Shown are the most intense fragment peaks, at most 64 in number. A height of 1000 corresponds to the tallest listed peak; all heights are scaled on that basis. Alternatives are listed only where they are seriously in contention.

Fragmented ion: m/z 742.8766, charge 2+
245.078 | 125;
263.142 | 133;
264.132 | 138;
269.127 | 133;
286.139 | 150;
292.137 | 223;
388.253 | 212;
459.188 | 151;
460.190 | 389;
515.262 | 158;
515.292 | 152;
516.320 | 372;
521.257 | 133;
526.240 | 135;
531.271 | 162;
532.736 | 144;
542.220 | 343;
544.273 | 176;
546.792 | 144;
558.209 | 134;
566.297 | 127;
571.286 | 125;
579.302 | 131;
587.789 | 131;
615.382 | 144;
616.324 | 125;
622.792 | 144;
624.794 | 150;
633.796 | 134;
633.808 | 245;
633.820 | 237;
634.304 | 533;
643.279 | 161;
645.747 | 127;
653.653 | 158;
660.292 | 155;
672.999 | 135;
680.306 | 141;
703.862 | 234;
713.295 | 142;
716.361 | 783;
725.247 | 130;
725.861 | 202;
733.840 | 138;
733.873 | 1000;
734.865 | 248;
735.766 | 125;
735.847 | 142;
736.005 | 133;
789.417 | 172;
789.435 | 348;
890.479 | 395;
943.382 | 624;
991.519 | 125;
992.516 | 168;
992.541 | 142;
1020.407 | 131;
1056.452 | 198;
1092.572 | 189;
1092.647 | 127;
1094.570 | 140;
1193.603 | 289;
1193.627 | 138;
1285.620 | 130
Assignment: QYTTTTC(pam)VQLQK
Estimated confidence: near certain, 99%
Modified residues: propionamide on C7
Monoisotopic mass: 1483.7341 Da
Error: +3.1 ppm
Matched intensity: 25%
Cleavages seen: 8 of 11
Protein's organism: Homo sapiens
Observed mass: 1483.739 Da
Stretches of unproven order: Q1-Y2, L10-K12
Assignments: 264.132 is a_2; 388.253 is y_3; 515.262 is internal C(pam)VQL; 516.320 is y_4; 546.792 is y_9++; 615.382 is y_5; 733.873 is p-H2O++; 789.435 is y_6; 890.479 is y_7; 991.519 is y_8; 1092.572 is y_9; 1193.627 is y_10

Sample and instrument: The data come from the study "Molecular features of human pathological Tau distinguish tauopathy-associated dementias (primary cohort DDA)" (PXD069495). Origin (species): Homo sapiens. Sample conditions: material: cerebral cortex; clinical group: Alzheimer disease; extract: sarkosyl-insoluble fraction. Proteolytic enzyme: trypsin. Measurements were performed with timsTOF Pro as the instrument.